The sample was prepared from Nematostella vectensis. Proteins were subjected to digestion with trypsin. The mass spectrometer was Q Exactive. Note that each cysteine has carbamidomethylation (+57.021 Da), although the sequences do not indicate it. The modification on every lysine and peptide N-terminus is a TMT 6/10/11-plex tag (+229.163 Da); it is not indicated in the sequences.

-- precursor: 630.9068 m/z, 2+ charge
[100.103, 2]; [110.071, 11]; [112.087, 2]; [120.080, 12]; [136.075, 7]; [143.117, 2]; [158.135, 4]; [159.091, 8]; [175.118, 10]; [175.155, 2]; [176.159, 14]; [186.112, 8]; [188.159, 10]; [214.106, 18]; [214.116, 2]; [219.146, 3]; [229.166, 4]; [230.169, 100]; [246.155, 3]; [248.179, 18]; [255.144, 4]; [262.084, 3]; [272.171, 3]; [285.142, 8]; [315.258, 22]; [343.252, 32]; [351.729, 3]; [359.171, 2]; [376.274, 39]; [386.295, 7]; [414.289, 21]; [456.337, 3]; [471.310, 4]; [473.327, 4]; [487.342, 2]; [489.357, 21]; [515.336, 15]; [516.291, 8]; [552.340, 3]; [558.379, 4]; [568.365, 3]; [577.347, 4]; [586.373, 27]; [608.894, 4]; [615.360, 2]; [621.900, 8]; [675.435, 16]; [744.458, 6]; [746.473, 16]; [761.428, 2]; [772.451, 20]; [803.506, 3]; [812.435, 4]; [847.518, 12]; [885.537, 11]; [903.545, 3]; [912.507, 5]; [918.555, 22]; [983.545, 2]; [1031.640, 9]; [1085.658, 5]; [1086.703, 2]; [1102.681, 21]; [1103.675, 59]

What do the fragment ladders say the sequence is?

The precursor at m/z 630.9068 with charge 2+ has a neutral mass of 1259.799 Da.

Reading the y ions from the C-terminus, with water plus a proton (19.018) as the start:
y1 376.274: +357.256 = K(+229.16)
y2 489.357: +113.083 = L/I
y3 675.435: +186.078 = W
y4 746.473: +71.038 = A
y5 847.518: +101.045 = T
y6 918.555: +71.037 = A
Whole peptide (MH+) minus the last y ion: 342.25 = L/I with the terminal +229.16

b-ion series, N-terminus onward, starting at 1.007 (a proton):
b1 343.252: +342.245 = L/I with the terminal +229.16
b2 414.289: +71.037 = A
b3 515.336: +101.047 = T
b4 586.373: +71.037 = A
b5 772.451: +186.078 = W
b6 885.537: +113.086 = L/I
Mass difference, last b ion to MH+ minus H2O: 357.26 = K(+229.16)

The matching peptide is LATAWLK; 1259.801 Da is its calculated mass. These steps cannot tell L from I.

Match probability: 99%
Identified fragments:
mz,ion
159.09,imm W
230.17,intact tag
315.26,a1
343.25,b1
359.17,internal TAW
376.27,y1
386.30,a2
414.29,b2
487.34,a3
489.36,y2
515.34,b3
558.38,a4
568.37,b4-H2O
586.37,b4
621.90,precursor-H2O++
675.44,y3
744.46,a5
746.47,y4
772.45,b5
847.52,y5
885.54,b6
918.56,y6